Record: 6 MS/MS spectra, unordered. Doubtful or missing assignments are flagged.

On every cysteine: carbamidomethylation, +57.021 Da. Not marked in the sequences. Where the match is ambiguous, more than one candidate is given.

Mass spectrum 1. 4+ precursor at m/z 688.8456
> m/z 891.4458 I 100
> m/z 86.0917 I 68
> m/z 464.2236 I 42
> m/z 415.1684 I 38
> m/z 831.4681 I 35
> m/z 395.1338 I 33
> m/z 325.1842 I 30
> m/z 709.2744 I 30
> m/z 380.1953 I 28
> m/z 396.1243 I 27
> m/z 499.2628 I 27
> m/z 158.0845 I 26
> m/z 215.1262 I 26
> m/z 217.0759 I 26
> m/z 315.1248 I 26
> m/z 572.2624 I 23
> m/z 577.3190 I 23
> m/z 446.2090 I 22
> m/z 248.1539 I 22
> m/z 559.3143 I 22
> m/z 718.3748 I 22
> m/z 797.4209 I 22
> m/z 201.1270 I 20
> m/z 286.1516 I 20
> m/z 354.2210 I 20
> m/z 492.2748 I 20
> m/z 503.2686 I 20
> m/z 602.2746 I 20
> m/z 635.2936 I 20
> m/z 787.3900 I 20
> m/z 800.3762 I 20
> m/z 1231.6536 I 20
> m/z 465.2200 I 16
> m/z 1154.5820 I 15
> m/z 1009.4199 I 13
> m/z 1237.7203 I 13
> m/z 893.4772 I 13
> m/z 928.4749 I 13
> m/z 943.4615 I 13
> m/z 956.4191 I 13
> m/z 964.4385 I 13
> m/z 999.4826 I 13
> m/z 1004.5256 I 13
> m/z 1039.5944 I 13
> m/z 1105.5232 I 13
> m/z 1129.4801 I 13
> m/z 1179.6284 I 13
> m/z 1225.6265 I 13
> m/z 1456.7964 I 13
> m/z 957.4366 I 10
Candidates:
1) CSFSPEPGFSLAQLNLIWQLTDTK [fairly confident, 90%]
Matched intensity: 26%
From protein: CD276 antigen (CD276, Q5ZPR3)
Assigned peaks:
* 248.1539 = y2
* 395.1338 = b3
* 464.2236 = y4
* 559.3143 = y9++
* 577.3190 = y5
* 891.4458 = y7
* 1004.5256 = y8
* 1009.4199 = b9
* 1179.6284 = y21++
* 1231.6536 = y10

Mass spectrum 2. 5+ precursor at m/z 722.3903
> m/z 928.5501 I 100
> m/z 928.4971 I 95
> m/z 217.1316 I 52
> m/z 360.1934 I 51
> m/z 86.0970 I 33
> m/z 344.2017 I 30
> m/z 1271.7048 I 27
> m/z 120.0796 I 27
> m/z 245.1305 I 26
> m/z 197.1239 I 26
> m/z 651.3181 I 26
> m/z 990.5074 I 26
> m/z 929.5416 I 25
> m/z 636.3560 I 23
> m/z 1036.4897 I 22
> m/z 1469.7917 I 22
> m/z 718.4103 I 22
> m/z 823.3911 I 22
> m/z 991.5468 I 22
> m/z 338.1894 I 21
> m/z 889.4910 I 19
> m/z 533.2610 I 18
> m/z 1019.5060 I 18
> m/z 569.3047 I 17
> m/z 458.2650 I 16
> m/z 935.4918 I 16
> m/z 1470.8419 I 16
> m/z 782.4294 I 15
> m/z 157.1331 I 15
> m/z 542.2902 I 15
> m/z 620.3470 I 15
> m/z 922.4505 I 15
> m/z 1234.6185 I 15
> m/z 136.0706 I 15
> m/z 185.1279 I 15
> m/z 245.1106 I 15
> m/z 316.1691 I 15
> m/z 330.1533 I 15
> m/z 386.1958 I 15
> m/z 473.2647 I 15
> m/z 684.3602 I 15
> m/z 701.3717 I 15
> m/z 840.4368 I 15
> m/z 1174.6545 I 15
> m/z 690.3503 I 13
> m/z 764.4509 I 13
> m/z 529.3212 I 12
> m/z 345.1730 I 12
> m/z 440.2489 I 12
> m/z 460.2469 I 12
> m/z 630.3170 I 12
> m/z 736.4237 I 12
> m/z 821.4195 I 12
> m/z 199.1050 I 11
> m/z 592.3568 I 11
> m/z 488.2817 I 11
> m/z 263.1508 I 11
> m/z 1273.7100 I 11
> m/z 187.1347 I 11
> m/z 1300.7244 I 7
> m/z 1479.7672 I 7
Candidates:
1) LAATTFISQGIPVYLFSDITPTPFVPFTVSHLK [tentative, 60%]
Assigned peaks:
* 86.0970 = L/I immonium
* 120.0796 = F immonium
* 157.1331 = a2
* 185.1279 = b2
* 345.1730 = AATT internal
* 440.2489 = b5-H2O
* 458.2650 = b5
* 542.2902 = PTPFV internal
* 636.3560 = y11++
* 718.4103 = b7
* 990.5074 = b10
* 1174.6545 = y10
* 1271.7048 = y11
* 1300.7244 = y23-H2O++
* 1469.7917 = y13

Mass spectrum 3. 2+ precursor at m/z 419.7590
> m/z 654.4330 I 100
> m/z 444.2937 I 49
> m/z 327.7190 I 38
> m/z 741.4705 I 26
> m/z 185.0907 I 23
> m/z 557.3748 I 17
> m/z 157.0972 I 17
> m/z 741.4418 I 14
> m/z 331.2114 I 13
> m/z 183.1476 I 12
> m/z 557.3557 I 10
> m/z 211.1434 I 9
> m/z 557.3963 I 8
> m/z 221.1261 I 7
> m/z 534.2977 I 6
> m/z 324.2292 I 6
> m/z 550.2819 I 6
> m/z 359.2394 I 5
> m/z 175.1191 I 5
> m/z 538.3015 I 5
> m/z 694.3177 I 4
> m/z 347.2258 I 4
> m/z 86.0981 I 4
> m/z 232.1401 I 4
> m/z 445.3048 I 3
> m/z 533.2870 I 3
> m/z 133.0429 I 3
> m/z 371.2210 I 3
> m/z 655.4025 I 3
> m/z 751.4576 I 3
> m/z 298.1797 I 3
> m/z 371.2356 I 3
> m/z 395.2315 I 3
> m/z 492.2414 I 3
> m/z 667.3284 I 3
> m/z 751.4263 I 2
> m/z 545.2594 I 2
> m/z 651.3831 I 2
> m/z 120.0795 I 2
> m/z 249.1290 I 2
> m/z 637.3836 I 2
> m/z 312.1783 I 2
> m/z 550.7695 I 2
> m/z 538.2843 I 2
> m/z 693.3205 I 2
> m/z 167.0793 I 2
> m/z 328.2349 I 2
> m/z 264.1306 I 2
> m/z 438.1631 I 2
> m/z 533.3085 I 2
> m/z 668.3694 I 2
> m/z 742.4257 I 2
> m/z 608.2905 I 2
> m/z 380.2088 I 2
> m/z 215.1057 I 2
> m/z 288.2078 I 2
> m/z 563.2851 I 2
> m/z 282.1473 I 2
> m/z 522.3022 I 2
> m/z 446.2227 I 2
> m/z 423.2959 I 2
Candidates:
1) PSPLLVGR [fairly confident, 90%]
Matched intensity: 70%
Assigned peaks:
* 86.0981 = L/I immonium
* 157.0972 = a2
* 167.0793 = b2-H2O
* 175.1191 = y1
* 183.1476 = PL-CO internal
* 185.0907 = b2
* 211.1434 = PL internal
* 232.1401 = y2
* 264.1306 = b3-H2O
* 282.1473 = b3
* 324.2292 = PLL internal
* 327.7190 = y6++
* 331.2114 = y3
* 371.2356 = y7++
* 395.2315 = b4
* 423.2959 = PLLV internal
* 444.2937 = y4
* 557.3748 = y5
* 654.4330 = y6
* 741.4705 = y7

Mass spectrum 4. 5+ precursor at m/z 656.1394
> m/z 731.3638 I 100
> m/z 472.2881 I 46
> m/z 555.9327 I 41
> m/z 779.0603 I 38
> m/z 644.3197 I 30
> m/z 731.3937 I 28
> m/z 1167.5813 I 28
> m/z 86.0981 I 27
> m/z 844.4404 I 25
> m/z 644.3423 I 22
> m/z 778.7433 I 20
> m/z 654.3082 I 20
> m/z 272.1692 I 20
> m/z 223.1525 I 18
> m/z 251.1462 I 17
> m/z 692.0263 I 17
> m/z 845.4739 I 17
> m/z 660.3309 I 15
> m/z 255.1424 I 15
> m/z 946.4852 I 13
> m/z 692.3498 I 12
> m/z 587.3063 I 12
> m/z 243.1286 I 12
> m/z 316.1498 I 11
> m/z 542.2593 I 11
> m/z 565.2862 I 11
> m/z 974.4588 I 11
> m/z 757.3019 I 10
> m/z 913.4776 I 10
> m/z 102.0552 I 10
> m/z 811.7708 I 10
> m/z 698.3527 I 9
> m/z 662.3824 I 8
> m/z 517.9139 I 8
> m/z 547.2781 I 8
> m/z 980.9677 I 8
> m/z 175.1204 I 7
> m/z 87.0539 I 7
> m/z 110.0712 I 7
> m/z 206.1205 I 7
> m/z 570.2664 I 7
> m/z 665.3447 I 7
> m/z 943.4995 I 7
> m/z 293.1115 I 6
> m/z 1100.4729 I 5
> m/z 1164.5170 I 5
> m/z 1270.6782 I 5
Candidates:
1) HISDLYEDLRDGHNLISLLEVLSGDSLPR [fairly confident, 90%]
Matched intensity: 60%
From protein: Plectin (PLEC, Q15149)
Assigned peaks:
* 86.0981 = L/I immonium
* 102.0552 = E immonium
* 110.0712 = H immonium
* 175.1204 = y1
* 223.1525 = a2
* 251.1462 = b2
* 255.1424 = y2-NH3
* 272.1692 = y2
* 293.1115 = YE internal
* 316.1498 = ISD internal
* 472.2881 = y4
* 517.9139 = b13+++
* 555.9327 = b14+++
* 587.3063 = y5
* 644.3423 = y6
* 660.3309 = b17+++
* 731.3638 = y7
* 778.7433 = b20+++
* 844.4404 = y8
* 946.4852 = b16++
* 980.9677 = b17-H2O++
* 1167.5813 = b20++

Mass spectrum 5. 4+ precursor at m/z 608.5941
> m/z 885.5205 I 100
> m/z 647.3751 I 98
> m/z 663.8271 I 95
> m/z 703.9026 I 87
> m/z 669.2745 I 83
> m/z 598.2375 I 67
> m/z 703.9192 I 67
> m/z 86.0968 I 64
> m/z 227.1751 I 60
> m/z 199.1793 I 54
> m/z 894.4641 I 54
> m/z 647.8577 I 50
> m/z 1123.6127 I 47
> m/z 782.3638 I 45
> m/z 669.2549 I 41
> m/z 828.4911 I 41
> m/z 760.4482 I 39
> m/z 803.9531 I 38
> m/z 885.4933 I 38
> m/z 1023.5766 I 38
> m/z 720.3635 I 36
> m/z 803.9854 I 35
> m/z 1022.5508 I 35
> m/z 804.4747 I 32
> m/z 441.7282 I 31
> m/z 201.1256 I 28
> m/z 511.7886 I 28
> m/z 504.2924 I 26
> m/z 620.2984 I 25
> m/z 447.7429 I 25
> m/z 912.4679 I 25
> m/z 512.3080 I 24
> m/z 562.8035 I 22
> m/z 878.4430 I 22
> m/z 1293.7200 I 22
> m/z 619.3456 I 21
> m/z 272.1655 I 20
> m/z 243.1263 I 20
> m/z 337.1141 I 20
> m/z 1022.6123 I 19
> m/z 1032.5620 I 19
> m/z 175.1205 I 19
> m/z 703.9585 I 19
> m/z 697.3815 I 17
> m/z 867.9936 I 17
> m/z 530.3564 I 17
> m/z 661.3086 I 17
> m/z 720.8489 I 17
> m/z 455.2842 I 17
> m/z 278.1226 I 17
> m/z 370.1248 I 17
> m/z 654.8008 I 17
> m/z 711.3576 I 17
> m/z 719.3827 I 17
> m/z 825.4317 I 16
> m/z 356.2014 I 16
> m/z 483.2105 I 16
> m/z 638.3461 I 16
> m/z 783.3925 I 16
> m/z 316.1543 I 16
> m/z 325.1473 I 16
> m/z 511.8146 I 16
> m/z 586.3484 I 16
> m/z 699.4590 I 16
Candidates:
1) LLEVNQQSLLGLTHGEAVQLLR [confident, 99%]
Matched intensity: 40%
From protein: Protein scribble homolog (SCRIB, Q14160)
Assigned peaks:
* 86.0968 = L/I immonium
* 175.1205 = y1
* 199.1793 = a2
* 227.1751 = b2
* 455.2842 = b4
* 511.7886 = y9++
* 647.3751 = y12++
* 697.3815 = b6
* 699.4590 = y6
* 703.9026 = y13++
* 760.4482 = y14++
* 803.9531 = y15++
* 825.4317 = b7
* 828.4911 = y7
* 867.9936 = y16++
* 885.5205 = y8
* 894.4641 = b8-H2O
* 912.4679 = b8
* 1123.6127 = y10
* 1293.7200 = y12

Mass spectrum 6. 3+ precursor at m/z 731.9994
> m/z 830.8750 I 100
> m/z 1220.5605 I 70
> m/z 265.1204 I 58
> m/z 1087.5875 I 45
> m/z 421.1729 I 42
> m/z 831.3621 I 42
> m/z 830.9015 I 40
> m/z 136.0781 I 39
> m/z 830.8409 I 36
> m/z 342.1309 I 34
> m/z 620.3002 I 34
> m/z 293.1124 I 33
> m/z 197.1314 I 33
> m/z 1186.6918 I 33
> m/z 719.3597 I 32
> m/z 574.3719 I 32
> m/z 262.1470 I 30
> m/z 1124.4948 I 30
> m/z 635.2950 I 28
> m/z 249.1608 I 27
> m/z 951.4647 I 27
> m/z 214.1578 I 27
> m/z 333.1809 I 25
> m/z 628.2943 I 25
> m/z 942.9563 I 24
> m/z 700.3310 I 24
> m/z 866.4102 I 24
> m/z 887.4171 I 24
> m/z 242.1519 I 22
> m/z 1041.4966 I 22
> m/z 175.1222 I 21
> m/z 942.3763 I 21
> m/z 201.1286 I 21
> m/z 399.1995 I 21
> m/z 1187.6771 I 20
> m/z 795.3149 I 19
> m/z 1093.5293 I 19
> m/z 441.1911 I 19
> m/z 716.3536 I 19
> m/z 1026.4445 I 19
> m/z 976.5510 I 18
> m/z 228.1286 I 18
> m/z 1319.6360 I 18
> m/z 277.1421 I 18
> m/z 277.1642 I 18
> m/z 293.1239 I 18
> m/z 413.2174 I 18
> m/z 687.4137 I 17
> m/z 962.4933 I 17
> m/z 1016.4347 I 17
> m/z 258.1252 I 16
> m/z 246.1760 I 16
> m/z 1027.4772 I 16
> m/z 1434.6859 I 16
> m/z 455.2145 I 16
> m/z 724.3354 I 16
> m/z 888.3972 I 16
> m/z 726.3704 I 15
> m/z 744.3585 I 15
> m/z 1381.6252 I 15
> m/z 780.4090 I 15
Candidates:
1) YEQLPEDVGHCFVTWADK [fairly confident, 90%]
Matched intensity: 34%
Assigned peaks:
* 136.0781 = Y immonium
* 265.1204 = a2
* 293.1124 = b2
* 333.1809 = y3
* 342.1309 = PED internal
* 421.1729 = b3
* 455.2145 = LPED internal
* 620.3002 = y5
* 719.3597 = y6
* 830.8750 = y14++
* 887.4171 = y15++
* 951.4647 = y16++
* 1220.5605 = y10
* 1319.6360 = y11

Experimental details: Sample source (organism): Homo sapiens. Deep one-shot shotgun proteome profiling of an adult human dermal fibroblast cell line using a two-meter monolithic silica C18 capillary column without prefractionation. Triplicate measurements were merged to build a customised protein database for a project on iPS cells. Digestion protease: trypsin. Mass spectrometer used: TripleTOF 5600.